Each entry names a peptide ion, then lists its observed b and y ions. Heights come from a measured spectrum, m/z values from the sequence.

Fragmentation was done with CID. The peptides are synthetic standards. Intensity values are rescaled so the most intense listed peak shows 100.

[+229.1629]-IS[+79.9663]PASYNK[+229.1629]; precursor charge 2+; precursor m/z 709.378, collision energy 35
  m=343.254 i=7 = b1
  m=376.276 i=8 = y1
  m=490.319 i=5 = y2
  m=510.253 i=15 = b2
  m=653.382 i=10 = y3
  m=678.343 i=14 = b4
  m=740.414 i=10 = y4
  m=811.451 i=2 = y5
  m=908.504 i=100 = y6
  m=1042.481 i=3 = b7
  m=1075.502 i=2 = y7

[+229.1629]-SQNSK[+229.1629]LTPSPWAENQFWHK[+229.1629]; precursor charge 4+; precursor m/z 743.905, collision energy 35
  m=257.171 i=15 = y2++
  m=317.202 i=1 = b1
  m=325.518 i=1 = y5+++
  m=350.211 i=13 = y3++
  m=376.276 i=62 = y1
  m=406.547 i=5 = y7+++
  m=423.745 i=9 = y4++
  m=445.261 i=4 = b2
  m=487.774 i=3 = y5++
  m=492.252 i=1 = y9+++
  m=502.300 i=28 = b5++
  m=513.335 i=100 = y2
  m=524.603 i=3 = y10+++
  m=544.796 i=36 = y6++
  m=553.614 i=3 = y11+++
  m=559.304 i=59 = b3
  m=585.965 i=11 = y12+++
  m=609.317 i=82 = y7++
  m=619.648 i=3 = y13+++
  m=644.835 i=7 = y8++
  m=646.336 i=6 = b4
  m=657.342 i=4 = y14+++
  m=657.893 i=5 = b8++
  m=699.414 i=75 = y3
  m=701.409 i=94 = b9++
  m=749.935 i=3 = b10++
  m=776.428 i=4 = y15+++
  m=786.401 i=20 = y10++
  m=805.439 i=9 = y16+++
  m=829.917 i=18 = y11++
  m=842.975 i=52 = b11++
  m=846.482 i=39 = y4
  m=866.448 i=19 = b18+++
  m=878.493 i=89 = b12++
  m=928.968 i=15 = y13++
  m=943.015 i=79 = b13++
  m=974.541 i=7 = y5
  m=985.510 i=6 = y14++
  m=1000.036 i=41 = b14++
  m=1003.594 i=3 = b5
  m=1064.065 i=48 = b15++
  m=1088.584 i=7 = y6
  m=1116.678 i=7 = b6
  m=1137.600 i=49 = b16++
  m=1217.626 i=16 = y7
  m=1230.639 i=16 = b17++
  m=1288.664 i=2 = y8
  m=1328.705 i=1 = y18++
  m=1401.810 i=4 = b9

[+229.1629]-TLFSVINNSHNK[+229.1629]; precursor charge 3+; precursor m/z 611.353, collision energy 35
  m=188.642 i=1 = y1++
  m=314.192 i=36 = y3++
  m=331.218 i=8 = b1
  m=357.708 i=18 = y4++
  m=376.276 i=42 = y1
  m=414.730 i=15 = y5++
  m=444.302 i=8 = b2
  m=471.751 i=38 = y6++
  m=490.319 i=100 = y2
  m=528.293 i=21 = y7++
  m=577.828 i=5 = y8++
  m=591.370 i=21 = b3
  m=621.344 i=2 = y9++
  m=627.378 i=46 = y3
  m=671.869 i=25 = b10++
  m=678.402 i=17 = b4
  m=714.410 i=25 = y4
  m=728.891 i=19 = b11++
  m=777.471 i=51 = b5
  m=828.453 i=14 = y5
  m=890.555 i=27 = b6
  m=942.495 i=13 = y6
  m=1004.598 i=13 = b7
  m=1055.579 i=2 = y7
  m=1118.641 i=8 = b8
  m=1205.673 i=12 = b9

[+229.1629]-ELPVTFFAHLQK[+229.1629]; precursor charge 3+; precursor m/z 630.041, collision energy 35
  m=359.213 i=6 = b1
  m=376.276 i=35 = y1
  m=377.742 i=32 = y4++
  m=413.261 i=10 = y5++
  m=472.297 i=13 = b2
  m=486.795 i=11 = y6++
  m=504.334 i=100 = y2
  m=560.329 i=3 = y7++
  m=610.853 i=3 = y8++
  m=617.418 i=68 = y3
  m=636.353 i=39 = b9++
  m=668.418 i=9 = b4
  m=692.895 i=37 = b10++
  m=708.914 i=15 = y10++
  m=754.477 i=32 = y4
  m=756.924 i=15 = b11++
  m=765.456 i=11 = y11++
  m=769.466 i=15 = b5
  m=825.514 i=13 = y5
  m=916.534 i=21 = b6
  m=972.583 i=4 = y6
  m=1063.603 i=13 = b7
  m=1134.640 i=48 = b8

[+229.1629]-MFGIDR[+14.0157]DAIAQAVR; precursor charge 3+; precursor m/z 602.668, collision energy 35
  m=175.119 i=6 = y1
  m=274.187 i=1 = y2
  m=345.224 i=3 = y3
  m=361.211 i=8 = b1
  m=473.283 i=7 = y4
  m=482.268 i=6 = b6++
  m=507.296 i=88 = y9++
  m=508.279 i=50 = b2
  m=539.781 i=53 = b7++
  m=544.320 i=29 = y5
  m=564.810 i=3 = y10++
  m=565.301 i=13 = b3
  m=575.300 i=9 = b8++
  m=621.352 i=2 = y11++
  m=631.842 i=22 = b9++
  m=649.862 i=12 = y12++
  m=657.404 i=18 = y6
  m=667.360 i=24 = b10++
  m=678.385 i=15 = b4
  m=723.397 i=28 = y13++
  m=728.441 i=38 = y7
  m=731.390 i=70 = b11++
  m=766.908 i=100 = b12++
  m=793.412 i=63 = b5
  m=816.443 i=25 = b13++
  m=843.468 i=20 = y8
  m=1333.714 i=1 = b10